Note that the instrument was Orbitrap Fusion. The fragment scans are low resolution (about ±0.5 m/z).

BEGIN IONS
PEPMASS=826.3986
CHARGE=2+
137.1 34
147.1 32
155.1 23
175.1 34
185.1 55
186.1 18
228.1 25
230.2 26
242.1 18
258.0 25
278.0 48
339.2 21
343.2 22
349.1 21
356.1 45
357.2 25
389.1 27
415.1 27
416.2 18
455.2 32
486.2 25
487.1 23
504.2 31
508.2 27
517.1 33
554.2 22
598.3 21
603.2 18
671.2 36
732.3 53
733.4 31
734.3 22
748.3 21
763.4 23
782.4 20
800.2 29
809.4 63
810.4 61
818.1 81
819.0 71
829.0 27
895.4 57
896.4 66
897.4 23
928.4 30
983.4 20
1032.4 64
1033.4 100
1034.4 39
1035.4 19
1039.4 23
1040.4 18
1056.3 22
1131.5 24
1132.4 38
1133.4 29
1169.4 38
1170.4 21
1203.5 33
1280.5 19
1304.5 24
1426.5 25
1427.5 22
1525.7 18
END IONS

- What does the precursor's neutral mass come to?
  1650.783 Da, where the mass equals 2 times (m/z − 1.00728).

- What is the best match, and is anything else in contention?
  QGYTAVHYAAAYGNR(+10)
Match confidence: 0.99

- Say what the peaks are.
  y9 1032.4, y8 895.4, y1 185.1, y7 732.3, y3 356.1, y9++ 517.1, b5-NH3 504.2, y7 13C 733.4, y10 1131.5, b3 349.1, y3-NH3 339.2, b6-NH3 603.2

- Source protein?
  Serine/threonine-protein phosphatase 6 regulatory ankyrin repeat subunit C (ANKRD52, Q8NB46), residues 549 to 563.

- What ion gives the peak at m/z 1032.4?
  At m/z 1032.4: y9, corresponding to the last 9 residues (HYAAAYGNR), charge 1+.

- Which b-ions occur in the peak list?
  b3.

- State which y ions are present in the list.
  y1, y3, y7, y8, y9 and y10.